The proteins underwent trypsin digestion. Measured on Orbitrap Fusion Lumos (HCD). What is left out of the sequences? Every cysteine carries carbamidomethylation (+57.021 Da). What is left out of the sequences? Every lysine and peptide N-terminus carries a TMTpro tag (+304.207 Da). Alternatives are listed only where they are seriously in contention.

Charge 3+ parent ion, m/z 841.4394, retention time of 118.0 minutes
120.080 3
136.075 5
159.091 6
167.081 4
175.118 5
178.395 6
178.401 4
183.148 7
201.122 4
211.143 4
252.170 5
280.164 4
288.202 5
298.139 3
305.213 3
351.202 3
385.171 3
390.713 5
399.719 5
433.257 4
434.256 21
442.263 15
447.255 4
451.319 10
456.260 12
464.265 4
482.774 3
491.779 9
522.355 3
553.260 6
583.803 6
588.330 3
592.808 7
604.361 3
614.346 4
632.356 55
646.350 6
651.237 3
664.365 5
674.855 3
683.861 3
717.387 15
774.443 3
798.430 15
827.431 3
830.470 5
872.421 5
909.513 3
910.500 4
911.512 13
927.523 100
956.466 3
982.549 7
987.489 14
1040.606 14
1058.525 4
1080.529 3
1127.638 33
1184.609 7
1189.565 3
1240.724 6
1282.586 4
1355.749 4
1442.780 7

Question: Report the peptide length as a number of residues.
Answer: Residue count: 20.

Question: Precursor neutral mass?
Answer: Neutral mass: 2521.296 Da; formula: (m/z − 1.00728) × 3.

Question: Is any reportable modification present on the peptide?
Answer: Yes. To be listed: phosphorylation on S5.

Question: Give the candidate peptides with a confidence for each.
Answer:
  EPTPS(+79.97)IASDISLPIATQELR [95%]

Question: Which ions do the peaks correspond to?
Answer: 175.118 = y(1), 183.148 = internal-LP-CO, 201.122 = internal-IS, 211.143 = internal-LP, 288.202 = y(2), 305.213 = whole tag, 434.256 = b(1), 464.265 = y(8)^2+, 604.361 = a(3), 614.346 = b(3)-H2O, 632.356 = b(3), 646.350 = y(5), 651.237 = internal-PS(+79.97)IASD, 717.387 = y(6), 798.430 = b(5)-H3PO4, 830.470 = y(7), 909.513 = y(8)-H2O, 910.500 = y(8)-NH3, 911.512 = b(6)-H3PO4, 927.523 = y(8), 982.549 = b(7)-H3PO4, 987.489 = y(18)-H2O^2+, 1040.606 = y(9), 1080.529 = b(7), 1127.638 = y(10), 1184.609 = b(9)-H3PO4, 1240.724 = y(11), 1282.586 = b(9), 1355.749 = y(12), 1442.780 = y(13)

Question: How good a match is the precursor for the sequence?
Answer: The m/z should be 841.4407 in theory, so the error is -1.5 ppm.

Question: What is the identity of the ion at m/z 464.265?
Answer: The peak at m/z 464.265 belongs to y(8)^2+, i.e. the last 8 residues (PIATQELR), charge 2+.

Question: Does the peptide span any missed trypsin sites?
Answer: The peptide contains none.

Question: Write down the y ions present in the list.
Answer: y1, y2, y5, y6, y7, y8, y9, y10, y11, y12 and y13.